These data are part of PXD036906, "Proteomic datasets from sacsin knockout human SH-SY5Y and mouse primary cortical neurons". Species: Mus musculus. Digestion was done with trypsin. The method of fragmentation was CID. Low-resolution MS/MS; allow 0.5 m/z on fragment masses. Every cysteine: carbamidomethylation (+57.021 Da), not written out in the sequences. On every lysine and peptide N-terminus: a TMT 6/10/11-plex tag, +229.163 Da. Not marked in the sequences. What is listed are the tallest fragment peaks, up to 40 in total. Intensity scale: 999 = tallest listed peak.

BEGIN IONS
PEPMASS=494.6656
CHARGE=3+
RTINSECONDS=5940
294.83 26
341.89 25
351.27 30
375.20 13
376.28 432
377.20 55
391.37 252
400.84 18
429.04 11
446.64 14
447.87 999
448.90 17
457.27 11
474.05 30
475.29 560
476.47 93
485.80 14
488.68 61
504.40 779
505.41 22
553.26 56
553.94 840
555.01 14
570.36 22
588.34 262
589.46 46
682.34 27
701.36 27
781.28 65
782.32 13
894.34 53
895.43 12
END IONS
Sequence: AGPVQVLIVK
Certainty: 0.99
Not ruled out: n/a
Mods: only the fixed ones
Chemical formula: C64[13C]8H126N14[15N]2O16
Theoretical neutral mass: 1480.9747 Da
Mass error: +0.2 ppm
Backbone bonds with an ion: 5 of 9
Protein: Atlastin-1 (Atl1, Q8BH66)
Measured neutral mass: 1480.975 Da
Fragment assignments: 294.83 = y3 2+; 341.89 = b5 2+; 351.27 = y4 2+; 376.28 = y1; 377.20 = y1 13C; 391.37 = b6 2+; 447.87 = b7 2+; 475.29 = y2; 476.47 = y2 13C; 488.68 = p-H2O 3+; 504.40 = b8 2+; 553.94 = b9 2+; 570.36 = y3-H2O; 588.34 = y3; 589.46 = y3 13C; 682.34 = b5; 701.36 = y4; 781.28 = b6; 782.32 = b6 13C; 894.34 = b7; 895.43 = b7 13C